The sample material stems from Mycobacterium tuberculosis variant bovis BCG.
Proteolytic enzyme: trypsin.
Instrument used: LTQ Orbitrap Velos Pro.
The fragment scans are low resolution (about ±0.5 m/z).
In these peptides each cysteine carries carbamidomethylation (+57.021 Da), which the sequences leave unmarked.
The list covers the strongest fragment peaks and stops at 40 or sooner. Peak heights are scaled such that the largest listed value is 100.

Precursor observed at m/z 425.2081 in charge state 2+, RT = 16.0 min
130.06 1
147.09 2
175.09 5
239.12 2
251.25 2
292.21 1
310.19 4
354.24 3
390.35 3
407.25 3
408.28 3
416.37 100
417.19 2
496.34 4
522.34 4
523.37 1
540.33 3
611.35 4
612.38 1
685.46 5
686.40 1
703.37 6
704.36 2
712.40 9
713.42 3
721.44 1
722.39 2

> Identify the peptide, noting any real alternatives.
HTDSVYK - 99%

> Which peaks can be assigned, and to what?
147.09	y1
310.19	y2
496.34	y4
611.35	y5
712.40	y6
239.12	b2
354.24	b3
540.33	b5
703.37	b6
292.21	y2-H2O
522.34	b5-H2O
685.46	b6-H2O
416.37	prec-H2O++
523.37	b5-H2O isotope
612.38	y5 isotope
686.40	b6-H2O isotope
704.36	b6 isotope
713.42	y6 isotope

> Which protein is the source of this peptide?
D-serine/alanine/glycine transporter protein CycA (cycA, A0A2I7W798), residues 403 to 409; number of other genes with the same peptide: 1.

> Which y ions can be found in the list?
y1, y2, y4, y5 and y6.

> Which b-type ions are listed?
b2, b3, b5 and b6.

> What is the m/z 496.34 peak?
Ion: y4. m/z: 496.34. Corresponds to the last 4 residues (SVYK), charge 1+.